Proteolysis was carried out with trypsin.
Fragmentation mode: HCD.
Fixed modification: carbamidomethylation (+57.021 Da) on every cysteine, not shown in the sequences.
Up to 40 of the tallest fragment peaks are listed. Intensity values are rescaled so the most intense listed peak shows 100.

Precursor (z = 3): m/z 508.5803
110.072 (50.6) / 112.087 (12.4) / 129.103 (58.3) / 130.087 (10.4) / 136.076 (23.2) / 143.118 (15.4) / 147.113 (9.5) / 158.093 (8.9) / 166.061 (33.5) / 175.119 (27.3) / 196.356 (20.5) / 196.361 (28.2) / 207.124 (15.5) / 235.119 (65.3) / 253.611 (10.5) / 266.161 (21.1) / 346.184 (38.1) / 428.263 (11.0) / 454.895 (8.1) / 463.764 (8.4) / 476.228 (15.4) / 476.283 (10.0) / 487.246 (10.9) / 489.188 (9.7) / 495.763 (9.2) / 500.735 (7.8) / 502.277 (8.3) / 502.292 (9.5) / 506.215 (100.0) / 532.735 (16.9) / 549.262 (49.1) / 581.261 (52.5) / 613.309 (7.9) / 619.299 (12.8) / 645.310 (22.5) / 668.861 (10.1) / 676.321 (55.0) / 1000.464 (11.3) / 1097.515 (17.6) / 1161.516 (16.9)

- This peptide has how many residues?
  The peptide has 15 residues.

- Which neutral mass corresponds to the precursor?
  1522.719 Da, which is the difference m/z − 1.00728 multiplied by 3.

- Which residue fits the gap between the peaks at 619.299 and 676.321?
  Measured gap 57.022 versus residue mass 57.021: a match to glycine (G).

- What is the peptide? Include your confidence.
  PHKPPGSM[+15.9949]GLCGGGR
ID confidence: 99%

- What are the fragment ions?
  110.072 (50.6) [imm H] / 112.087 (12.4) [imm R-17] / 129.103 (58.3) [n/a] / 130.087 (10.4) [n/a] / 136.076 (23.2) [n/a] / 143.118 (15.4) [n/a] / 147.113 (9.5) [n/a] / 158.093 (8.9) [y1-17] / 166.061 (33.5) [n/a] / 175.119 (27.3) [y1] / 196.356 (20.5) [n/a] / 196.361 (28.2) [n/a] / 207.124 (15.5) [a2] / 235.119 (65.3) [b2] / 253.611 (10.5) [y5^2+] / 266.161 (21.1) [internal-HK] / 346.184 (38.1) [y4] / 428.263 (11.0) [n/a] / 454.895 (8.1) [n/a] / 463.764 (8.4) [n/a] / 476.228 (15.4) [y14^3+] / 476.283 (10.0) [n/a] / 487.246 (10.9) [p-64^3+] / 489.188 (9.7) [y5-17] / 495.763 (9.2) [n/a] / 500.735 (7.8) [y11-64^2+] / 502.277 (8.3) [n/a] / 502.292 (9.5) [n/a] / 506.215 (100.0) [y5] / 532.735 (16.9) [y11^2+] / 549.262 (49.1) [y12-64^2+] / 581.261 (52.5) [y12^2+] / 613.309 (7.9) [y13-64^2+] / 619.299 (12.8) [y6] / 645.310 (22.5) [y13^2+] / 668.861 (10.1) [n/a] / 676.321 (55.0) [y7] / 1000.464 (11.3) [y11-64] / 1097.515 (17.6) [y12-64] / 1161.516 (16.9) [y12]